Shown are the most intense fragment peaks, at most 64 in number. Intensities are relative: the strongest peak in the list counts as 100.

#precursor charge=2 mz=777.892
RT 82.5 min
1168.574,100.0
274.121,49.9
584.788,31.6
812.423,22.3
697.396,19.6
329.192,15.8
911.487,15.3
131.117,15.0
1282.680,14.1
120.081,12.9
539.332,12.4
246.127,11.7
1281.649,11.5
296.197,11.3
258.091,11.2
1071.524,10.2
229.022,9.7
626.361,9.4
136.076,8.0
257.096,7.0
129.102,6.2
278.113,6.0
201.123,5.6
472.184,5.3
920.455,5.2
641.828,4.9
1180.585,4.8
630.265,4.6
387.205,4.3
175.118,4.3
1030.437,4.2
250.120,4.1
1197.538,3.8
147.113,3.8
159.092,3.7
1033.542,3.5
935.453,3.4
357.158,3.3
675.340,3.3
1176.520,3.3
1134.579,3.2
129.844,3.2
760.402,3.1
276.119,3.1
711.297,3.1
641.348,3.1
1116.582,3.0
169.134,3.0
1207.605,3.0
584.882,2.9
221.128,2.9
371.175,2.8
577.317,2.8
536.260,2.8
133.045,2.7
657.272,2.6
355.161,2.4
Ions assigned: {"y1": 175.118, "a2": 246.127, "PC(+57.02) internal": 258.091, "b2": 274.121, "y3": 329.192, "PC(+57.02)V internal": 357.158, "C(+57.02)LP internal": 371.175, "b3": 387.205, "PC(+57.02)VD internal": 472.184, "y10²⁺": 536.260, "y5": 539.332, "y11²⁺": 584.788, "y6": 626.361, "y7": 697.396, "y8": 812.423, "y9": 911.487, "y10": 1071.524, "y11": 1168.574, "y12": 1281.649}
ID: LC(+57.02)LPC(+57.02)VDASPLPGR - confident, 99%
Mods: carbamidomethylation on C2 and carbamidomethylation on C5; Matched intensity: 64%; Cleavages seen: 10 of 13; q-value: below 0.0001; Protein match: Kinase non-catalytic C-lobe domain-containing protein 1 (KNDC1, Q76NI1); Taxon: Homo sapiens; Neutral mass: 1553.769 Da; Order taken from the database: L1-C2, P10-L11, P12-G13

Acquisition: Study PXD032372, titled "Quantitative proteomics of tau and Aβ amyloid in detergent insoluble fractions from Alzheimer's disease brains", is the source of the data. Sample organism: Homo sapiens. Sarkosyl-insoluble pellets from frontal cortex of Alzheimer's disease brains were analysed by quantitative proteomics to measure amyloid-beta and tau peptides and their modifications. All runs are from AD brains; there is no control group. Sample conditions: material: frontal cortex; clinical group: Alzheimer's disease. Cleavage enzyme: trypsin. Acquisition details: instrument Orbitrap Eclipse, fragmentation HCD.